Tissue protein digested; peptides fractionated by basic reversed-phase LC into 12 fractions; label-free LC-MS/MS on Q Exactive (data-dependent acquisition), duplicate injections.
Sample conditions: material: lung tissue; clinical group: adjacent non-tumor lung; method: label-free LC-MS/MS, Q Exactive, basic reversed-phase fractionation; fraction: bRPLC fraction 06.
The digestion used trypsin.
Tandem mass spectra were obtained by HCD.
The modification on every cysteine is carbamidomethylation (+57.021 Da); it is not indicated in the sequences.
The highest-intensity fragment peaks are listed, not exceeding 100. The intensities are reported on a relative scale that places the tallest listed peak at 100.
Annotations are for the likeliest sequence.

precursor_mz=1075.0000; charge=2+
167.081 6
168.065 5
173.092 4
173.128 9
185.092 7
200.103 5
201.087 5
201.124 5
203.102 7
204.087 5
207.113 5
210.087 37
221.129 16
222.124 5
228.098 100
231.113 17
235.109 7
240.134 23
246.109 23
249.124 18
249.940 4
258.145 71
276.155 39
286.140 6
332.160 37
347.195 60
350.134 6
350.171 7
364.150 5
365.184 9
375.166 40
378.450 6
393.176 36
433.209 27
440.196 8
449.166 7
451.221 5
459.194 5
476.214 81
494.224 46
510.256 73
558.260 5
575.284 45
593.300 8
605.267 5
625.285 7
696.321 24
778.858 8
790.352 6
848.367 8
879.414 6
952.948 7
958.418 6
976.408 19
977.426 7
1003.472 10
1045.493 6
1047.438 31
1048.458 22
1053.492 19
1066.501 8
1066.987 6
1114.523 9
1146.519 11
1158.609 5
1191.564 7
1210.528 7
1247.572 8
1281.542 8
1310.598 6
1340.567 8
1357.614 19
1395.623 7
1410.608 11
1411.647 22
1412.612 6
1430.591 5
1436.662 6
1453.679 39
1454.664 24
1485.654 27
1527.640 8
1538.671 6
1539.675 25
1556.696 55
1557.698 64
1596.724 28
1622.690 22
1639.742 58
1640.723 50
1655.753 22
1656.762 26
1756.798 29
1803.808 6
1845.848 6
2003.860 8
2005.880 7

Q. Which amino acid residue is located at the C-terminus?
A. Lysine [K].

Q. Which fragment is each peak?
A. 276.155 -> y2 +EK, 347.195 -> y3 +A, 510.256 -> y4 +Y, 625.285 -> y5 +D, 696.321 -> y6 +A, 958.418 -> y8 +FD, 1114.523 -> y9 +R, 1357.614 -> y11 +NE, 1485.654 -> y12 +Q, 1556.696 -> y13 +A, 778.858 -> y13++, 1655.753 -> y14 +V, 1756.798 -> y15 +T, 246.109 -> b2 +[Carbamyl]-TT, 393.176 -> b3 +F, 494.224 -> b4 +T, 593.300 -> b5 +V, 1191.564 -> b10, 1453.679 -> b12 +FD, 1639.742 -> b14 +AD, 258.145 -> y2-H2O, 1340.567 -> y11-NH3, 1538.671 -> y13-H2O, 1539.675 -> y13-NH3, 228.098 -> b2-H2O, 375.166 -> b3-H2O, 476.214 -> b4-H2O, 575.284 -> b5-H2O, 1436.662 -> b12-NH3, 1622.690 -> b14-NH3, 365.184 -> a3, 1066.501 -> parent-NH3++, 173.092 -> int AE-CO, 173.128 -> int TV-CO, 200.103 -> int AQ, 201.087 -> int AE, 201.124 -> int TV, 207.113 -> int YA-CO, 221.129 -> int TF-CO, 231.113 -> int TF-H2O, 235.109 -> int YA, 249.124 -> int TF, 332.160 -> int TFT-H2O, 350.134 -> int ADY, 350.171 -> int TFT, 364.150 -> int YAE, 449.166 -> int FDAD, 1557.698 -> y13 isotope, 1656.762 -> y14 isotope

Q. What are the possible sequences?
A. [Carbamyl]-TTFTVAQNERFDADYAEK (high, 99%)

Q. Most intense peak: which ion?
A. The peak at m/z 228.098 comes from b2-H2O, that is, the first 2 residues (TT), charge 1+ after loss of water.

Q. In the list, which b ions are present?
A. b2, b3, b4, b5, b10, b12 and b14.

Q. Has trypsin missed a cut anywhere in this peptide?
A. Yes; the enzyme missed 1, after R10.

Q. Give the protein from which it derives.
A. Sulfotransferase 1A1 (SULT1A1, P50225), residues 266 to 283; the same sequence is also encoded elsewhere (other genes: 2).